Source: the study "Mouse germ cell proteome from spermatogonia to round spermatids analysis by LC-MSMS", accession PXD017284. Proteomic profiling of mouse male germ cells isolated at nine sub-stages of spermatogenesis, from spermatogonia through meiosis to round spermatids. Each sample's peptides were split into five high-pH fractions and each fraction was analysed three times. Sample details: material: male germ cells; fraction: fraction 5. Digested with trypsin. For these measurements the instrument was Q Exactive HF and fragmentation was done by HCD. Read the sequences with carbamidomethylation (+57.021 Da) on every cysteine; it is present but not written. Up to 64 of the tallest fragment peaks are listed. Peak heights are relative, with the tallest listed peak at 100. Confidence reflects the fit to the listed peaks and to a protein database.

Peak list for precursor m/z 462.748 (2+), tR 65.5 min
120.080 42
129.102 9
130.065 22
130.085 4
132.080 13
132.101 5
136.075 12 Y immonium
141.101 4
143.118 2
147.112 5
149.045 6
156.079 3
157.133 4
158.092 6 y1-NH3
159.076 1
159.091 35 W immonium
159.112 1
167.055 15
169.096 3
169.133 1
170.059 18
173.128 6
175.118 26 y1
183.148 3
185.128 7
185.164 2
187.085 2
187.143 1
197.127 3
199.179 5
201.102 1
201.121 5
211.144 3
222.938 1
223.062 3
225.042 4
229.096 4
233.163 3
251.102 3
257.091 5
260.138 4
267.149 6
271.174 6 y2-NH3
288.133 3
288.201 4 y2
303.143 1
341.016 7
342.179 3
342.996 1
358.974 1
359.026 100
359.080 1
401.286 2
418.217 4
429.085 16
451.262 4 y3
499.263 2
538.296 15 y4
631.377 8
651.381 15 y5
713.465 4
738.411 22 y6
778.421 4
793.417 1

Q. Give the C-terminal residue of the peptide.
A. Arginine, symbol R.

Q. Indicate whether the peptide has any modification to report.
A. No.

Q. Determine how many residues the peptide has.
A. 7 amino acid residues.

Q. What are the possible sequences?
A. {"WSLSYLR": 0.99}